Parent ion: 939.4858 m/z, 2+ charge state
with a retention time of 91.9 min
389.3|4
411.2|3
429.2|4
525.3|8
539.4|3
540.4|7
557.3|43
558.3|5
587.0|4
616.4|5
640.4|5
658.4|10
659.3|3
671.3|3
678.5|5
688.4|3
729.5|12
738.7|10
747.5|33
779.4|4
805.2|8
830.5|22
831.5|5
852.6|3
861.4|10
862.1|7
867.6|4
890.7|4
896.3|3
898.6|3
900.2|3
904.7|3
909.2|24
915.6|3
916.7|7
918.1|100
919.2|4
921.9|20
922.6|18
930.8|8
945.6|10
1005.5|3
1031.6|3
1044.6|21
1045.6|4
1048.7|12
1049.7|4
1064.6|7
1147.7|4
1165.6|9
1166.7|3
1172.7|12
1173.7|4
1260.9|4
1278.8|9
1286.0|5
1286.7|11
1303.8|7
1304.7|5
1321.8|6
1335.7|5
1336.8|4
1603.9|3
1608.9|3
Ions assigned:
* 389.3 = y3 +NQK
* 557.3 = y5 +PA
* 658.4 = y6 +T
* 729.5 = y7 +A
* 830.5 = y8 +T
* 945.6 = y9 +D
* 1044.6 = y10 +V
* 1172.7 = y11 +K
* 587.0 = y11^2+
* 1335.7 = y12 +Y
* 747.5 = y14^2+ +GT
* 1608.9 = y15 +D
* 861.4 = y16^2+ +L
* 1048.7 = b9
* 1321.8 = b12 +TAT
* 1603.9 = b15 +PAN
* 539.4 = y5-18
* 540.4 = y5-17
* 640.4 = y6-18
* 525.3 = b5-18
* 688.4 = b6-18
* 915.6 = b8-18
* 916.7 = b8-17
* 1031.6 = b9-17
* 1303.8 = b12-18
* 678.5 = a6
* 558.3 = y5 M+1
* 659.3 = y6 M+1
* 831.5 = y8 M+1
* 1045.6 = y10 M+1
* 1049.7 = b9 M+1
* 1173.7 = y11 M+1
* 1336.8 = y12 M+1
Assignment: (carb)-LLDGTYKVDTATPANQK
Confidence in the match: 0.85
Lower-ranked matches: none
Calculated monoisotopic mass: 1876.9531 Da; Share of listed intensity explained: 49%; Bonds covered: 13 of 16; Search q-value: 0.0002; Protein match: Flagellin (hag, P02968); Residues: 137-153

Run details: Taxonomy: Bacillus subtilis subsp. subtilis str. 168. Experimental condition: strain: 168 trp+; material: cells; extract: Lys-C digest; method: LTQ Orbitrap Elite, CID. The spectra were recorded with CID fragmentation. Fragment masses are of low resolution, good to about 0.5 m/z.